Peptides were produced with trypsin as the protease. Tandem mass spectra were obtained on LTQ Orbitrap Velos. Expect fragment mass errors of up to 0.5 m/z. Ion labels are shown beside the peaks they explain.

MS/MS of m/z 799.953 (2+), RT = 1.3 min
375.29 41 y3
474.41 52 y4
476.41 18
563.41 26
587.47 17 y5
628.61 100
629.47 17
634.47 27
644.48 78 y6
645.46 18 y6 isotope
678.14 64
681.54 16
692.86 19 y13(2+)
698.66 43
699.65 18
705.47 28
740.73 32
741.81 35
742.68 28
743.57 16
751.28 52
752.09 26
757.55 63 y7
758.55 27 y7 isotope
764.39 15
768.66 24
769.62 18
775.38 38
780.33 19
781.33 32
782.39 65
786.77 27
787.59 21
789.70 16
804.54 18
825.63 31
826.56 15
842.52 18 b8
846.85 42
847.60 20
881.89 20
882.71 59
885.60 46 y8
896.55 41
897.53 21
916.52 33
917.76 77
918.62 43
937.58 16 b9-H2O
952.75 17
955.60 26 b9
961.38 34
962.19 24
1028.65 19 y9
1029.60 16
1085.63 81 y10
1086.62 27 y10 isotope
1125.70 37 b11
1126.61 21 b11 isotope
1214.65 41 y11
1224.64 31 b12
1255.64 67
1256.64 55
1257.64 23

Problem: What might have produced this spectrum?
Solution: LTGLEGE(me)QLGIVSLR
P(correct): 90%

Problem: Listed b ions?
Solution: b8, b9, b11 and b12.

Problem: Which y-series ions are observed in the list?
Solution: y3, y4, y5, y6, y7, y8, y9, y10, y11 and y13.

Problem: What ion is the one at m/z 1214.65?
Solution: m/z 1214.65 is identified as y11, representing the last 11 residues (EGEQLGIVSLR), charge 1+.